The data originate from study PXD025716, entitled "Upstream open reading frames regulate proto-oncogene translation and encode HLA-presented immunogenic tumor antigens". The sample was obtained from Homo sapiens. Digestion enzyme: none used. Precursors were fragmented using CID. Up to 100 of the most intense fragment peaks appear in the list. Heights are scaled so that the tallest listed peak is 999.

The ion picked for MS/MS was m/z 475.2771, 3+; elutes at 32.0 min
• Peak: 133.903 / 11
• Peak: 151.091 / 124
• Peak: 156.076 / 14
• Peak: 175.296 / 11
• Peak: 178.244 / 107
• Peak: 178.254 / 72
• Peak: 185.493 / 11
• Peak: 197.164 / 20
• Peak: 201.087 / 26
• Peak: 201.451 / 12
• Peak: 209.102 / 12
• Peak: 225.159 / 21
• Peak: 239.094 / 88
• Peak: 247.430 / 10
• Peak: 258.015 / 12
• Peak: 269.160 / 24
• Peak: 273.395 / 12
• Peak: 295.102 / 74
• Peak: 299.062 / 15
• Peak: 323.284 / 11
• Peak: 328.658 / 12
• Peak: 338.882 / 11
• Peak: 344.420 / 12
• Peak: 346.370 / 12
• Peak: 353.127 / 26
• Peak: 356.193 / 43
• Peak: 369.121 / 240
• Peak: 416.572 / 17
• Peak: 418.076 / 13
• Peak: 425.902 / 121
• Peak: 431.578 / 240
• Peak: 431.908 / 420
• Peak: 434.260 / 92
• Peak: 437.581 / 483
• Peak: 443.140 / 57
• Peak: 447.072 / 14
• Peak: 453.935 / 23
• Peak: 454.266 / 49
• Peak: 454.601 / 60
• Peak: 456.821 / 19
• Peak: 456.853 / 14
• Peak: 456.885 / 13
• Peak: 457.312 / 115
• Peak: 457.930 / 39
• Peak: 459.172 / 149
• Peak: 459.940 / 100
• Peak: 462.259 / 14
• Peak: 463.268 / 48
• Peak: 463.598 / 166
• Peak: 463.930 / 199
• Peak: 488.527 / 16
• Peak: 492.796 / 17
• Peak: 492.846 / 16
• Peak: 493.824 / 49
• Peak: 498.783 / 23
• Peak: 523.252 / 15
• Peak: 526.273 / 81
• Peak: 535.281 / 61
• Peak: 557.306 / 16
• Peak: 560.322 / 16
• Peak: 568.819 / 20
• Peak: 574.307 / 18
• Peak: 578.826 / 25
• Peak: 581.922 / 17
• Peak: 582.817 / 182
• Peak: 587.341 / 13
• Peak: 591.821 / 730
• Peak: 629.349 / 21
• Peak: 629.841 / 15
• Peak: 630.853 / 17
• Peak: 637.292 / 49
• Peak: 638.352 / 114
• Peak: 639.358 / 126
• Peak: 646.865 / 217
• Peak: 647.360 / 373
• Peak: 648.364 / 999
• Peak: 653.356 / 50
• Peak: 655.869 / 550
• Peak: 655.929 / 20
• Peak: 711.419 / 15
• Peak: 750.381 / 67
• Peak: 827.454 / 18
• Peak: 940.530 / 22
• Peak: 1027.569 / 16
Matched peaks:
- 269.16: y2
- 356.19: y3
- 711.42: y6
- 434.26: y7(2+)
- 498.78: y8(2+)
- 591.82: y9(2+)
- 648.36: y10(2+)
- 557.31: b4
- 827.45: b6
- 940.53: b7
- 646.87: b10(2+)
- 582.82: y9-18(2+)
- 639.36: y10-18(2+)
- 225.16: b2-17
- 462.26: b7-17(2+)
- 638.35: b10-17(2+)
Sequence: KLWERNIKSHL 0.99
PTMs: none
Chemical formula: C65H106N20O16
Mass error: -0.1 ppm
Bonds covered: 10 of 10
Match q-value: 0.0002
From protein: PEST proteolytic signal-containing nuclear protein (PCNP, Q8WW12)
Species: Homo sapiens
Observed mass: 1422.809 Da
Order taken from the database: none